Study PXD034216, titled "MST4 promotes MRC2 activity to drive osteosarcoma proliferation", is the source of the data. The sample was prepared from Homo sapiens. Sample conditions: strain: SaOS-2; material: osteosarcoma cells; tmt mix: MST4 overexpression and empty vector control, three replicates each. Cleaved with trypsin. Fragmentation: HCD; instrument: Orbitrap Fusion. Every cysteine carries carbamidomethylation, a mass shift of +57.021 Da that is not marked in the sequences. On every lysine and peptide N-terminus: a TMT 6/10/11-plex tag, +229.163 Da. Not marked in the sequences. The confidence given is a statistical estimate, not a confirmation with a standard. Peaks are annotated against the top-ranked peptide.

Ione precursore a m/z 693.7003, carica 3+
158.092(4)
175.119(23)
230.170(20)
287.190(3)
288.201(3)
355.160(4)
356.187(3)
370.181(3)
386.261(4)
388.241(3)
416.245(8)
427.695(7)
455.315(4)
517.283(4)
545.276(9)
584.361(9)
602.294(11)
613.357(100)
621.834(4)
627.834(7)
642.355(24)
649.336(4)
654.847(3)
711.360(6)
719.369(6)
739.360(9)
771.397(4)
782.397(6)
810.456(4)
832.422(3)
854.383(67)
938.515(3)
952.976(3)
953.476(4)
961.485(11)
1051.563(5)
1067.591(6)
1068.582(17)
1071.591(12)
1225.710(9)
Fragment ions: 175.119 is y(1), 288.201 is y(2), 642.355 is y(5), 771.397 is y(6), 1225.710 is y(8), 613.357 is y(8)^2+, 287.190 is b(1), 545.276 is b(3), 602.294 is b(4), 739.360 is b(5), 370.181 is b(5)^2+, 854.383 is b(6), 427.695 is b(6)^2+, 654.847 is b(8)^2+, 719.369 is b(9)^2+, 832.422 is b(11)^2+, 952.976 is b(13)^2+, 158.092 is y(1)-NH3, 388.241 is a(2), 517.283 is a(3), 711.360 is a(5), 355.160 is internal PEQ, 455.315 is internal PK, 584.361 is internal PKE, 810.456 is internal PKEPE, 938.515 is internal PKEPEQ, 230.170 is cleaved tag, 953.476 is b(13)^2+ isotope
Putative peptide: GEEGHDPKEPEQLR 99%
Mods: only the fixed ones
Error: -0.4 ppm
Explained intensity: 80%
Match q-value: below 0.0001
From protein: Heterogeneous nuclear ribonucleoprotein A3 (HNRNPA3, P51991)
Observed mass: 2078.079 Da
Order taken from the database: P7-K8, P10-E11